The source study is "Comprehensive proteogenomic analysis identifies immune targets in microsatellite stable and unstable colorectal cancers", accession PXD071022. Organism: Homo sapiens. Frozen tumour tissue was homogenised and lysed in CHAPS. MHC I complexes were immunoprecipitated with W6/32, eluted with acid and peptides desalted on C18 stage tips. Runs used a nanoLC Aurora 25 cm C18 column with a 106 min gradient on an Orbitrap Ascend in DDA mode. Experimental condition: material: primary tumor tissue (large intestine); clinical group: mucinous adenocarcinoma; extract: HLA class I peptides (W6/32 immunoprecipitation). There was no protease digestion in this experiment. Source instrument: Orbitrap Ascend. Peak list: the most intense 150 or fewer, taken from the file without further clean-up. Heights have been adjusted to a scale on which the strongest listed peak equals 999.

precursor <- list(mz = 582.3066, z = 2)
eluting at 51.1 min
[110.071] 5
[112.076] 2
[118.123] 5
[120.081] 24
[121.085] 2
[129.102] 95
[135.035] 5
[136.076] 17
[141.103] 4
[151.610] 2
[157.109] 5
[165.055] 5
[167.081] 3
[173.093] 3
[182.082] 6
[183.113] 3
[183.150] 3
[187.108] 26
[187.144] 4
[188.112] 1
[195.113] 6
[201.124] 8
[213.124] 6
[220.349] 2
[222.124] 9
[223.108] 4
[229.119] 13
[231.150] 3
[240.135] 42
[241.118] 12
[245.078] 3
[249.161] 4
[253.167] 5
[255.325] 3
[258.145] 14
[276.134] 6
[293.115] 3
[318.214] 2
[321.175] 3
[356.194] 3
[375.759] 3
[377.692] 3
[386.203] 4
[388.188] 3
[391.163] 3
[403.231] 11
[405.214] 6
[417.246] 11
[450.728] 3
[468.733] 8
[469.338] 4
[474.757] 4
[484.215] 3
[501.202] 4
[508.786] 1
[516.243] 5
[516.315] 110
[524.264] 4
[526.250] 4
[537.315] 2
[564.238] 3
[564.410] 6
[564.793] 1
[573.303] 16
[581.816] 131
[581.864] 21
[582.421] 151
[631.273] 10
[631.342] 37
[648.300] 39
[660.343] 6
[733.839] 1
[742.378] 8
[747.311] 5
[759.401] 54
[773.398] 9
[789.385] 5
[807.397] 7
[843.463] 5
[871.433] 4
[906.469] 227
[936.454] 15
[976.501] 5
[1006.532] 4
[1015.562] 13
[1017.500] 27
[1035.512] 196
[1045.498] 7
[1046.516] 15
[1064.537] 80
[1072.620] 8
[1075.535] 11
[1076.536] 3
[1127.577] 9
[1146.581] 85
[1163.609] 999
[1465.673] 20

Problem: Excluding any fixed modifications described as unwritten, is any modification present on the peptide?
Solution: Negative.

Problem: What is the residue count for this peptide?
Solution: 9 residues.

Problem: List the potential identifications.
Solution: KEFQDLREV
Assignment confidence: 0.99

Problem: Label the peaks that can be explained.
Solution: imm. F (120.081) | imm. F M+1 (121.085) | y2-H2O (229.119) | b2-H2O (240.135) | b2-NH3 (241.118) | b2 (258.145) | y3-NH3 (386.203) | b3-NH3 (388.188) | internal FQD (391.163) | y3 (403.231) | b3 (405.214) | b4-NH3 (516.243) | y4 (516.315) | p-H2O++ (573.303) | b5-NH3 (631.273) | y5 (631.342) | b5 (648.300) | y6-NH3 (742.378) | y6 (759.401) | y7 (906.469) | y8-H2O (1017.500) | y8 (1035.512) | p (1163.609)

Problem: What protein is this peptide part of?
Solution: mRNA export factor GLE1 (GLE1, Q53GS7), residues 182 to 190.

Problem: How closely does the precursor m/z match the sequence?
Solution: Calc. m/z 582.3064, error +0.4 ppm.

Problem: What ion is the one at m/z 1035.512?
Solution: Peak at m/z 1035.512, assigned y8: the last 8 residues (EFQDLREV), charge 1+.

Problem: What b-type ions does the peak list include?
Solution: b2, b3 and b5.